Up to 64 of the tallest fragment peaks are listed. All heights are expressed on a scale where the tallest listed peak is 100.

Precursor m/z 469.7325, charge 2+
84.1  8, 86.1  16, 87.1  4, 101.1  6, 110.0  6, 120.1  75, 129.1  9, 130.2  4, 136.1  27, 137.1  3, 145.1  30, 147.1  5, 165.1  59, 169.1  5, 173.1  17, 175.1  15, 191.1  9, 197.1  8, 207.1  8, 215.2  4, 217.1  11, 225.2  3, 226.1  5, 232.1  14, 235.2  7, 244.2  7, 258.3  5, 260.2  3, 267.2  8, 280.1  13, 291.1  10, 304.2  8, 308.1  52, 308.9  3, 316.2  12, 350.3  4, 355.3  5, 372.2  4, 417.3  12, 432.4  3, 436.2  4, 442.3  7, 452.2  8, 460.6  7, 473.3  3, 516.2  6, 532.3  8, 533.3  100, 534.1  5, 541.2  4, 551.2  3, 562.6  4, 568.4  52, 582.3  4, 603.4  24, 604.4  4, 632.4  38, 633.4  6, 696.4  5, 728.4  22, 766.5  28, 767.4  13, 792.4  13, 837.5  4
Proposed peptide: TAYADLER
Confidence: 99%
Precursor mass error: -0.1 ppm
Matched intensity: 30%
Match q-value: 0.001
Peak assignments:
86.1 → imm L/I
136.1 → imm Y
145.1 → a2
173.1 → b2
175.1 → y1
304.2 → y2
308.1 → a3
417.3 → y3
532.3 → y4
603.4 → y5
604.4 → y5 M+1
766.5 → y6
767.4 → y6 M+1
837.5 → y7

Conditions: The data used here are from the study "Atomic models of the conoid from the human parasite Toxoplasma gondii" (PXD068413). Organism(s): Toxoplasma gondii. Proteins were proteolysed with trypsin. Note that the instrument was Orbitrap Eclipse. Expect fragment mass errors of up to 0.5 m/z.